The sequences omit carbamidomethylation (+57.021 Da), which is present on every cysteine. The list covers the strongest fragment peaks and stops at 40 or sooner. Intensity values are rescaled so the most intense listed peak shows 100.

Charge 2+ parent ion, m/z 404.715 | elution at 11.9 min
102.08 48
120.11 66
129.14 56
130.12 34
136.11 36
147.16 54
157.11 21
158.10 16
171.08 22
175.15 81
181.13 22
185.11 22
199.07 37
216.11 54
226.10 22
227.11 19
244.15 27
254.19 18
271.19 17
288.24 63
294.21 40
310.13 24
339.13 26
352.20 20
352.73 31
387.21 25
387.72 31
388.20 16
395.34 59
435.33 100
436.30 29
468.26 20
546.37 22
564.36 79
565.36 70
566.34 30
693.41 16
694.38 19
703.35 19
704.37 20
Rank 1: NEGITFK, probability 99%
Modifications: none | Formula: C36H57N9O12 | Share of listed intensity explained: 35% | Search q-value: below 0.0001 | Source protein: Phosphoribosylamine--glycine ligase (purD, A9A4N7) | Position in protein: 257-263 | Species: Nitrosopumilus maritimus | Order not shown by the fragments: G3-I4
Ion assignments: immonium F at 120.11; y1-H2O at 129.14; y1 at 147.16; a2 at 216.11; b2-H2O at 226.10; b2 at 244.15; y2 at 294.21; y3 at 395.34; y5 at 565.36; y5 iso1 at 566.34; y6 at 694.38

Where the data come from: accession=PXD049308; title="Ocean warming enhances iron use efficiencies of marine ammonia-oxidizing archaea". The sample derives from Nitrosopumilus maritimus SCM1. Sample conditions: strain: SCM1; material: whole cells; medium: trace metal clean medium with 1 mM ammonia. enzyme=trypsin. What were the spectra measured on? Orbitrap Fusion. The fragment scans are low resolution (about ±0.5 m/z).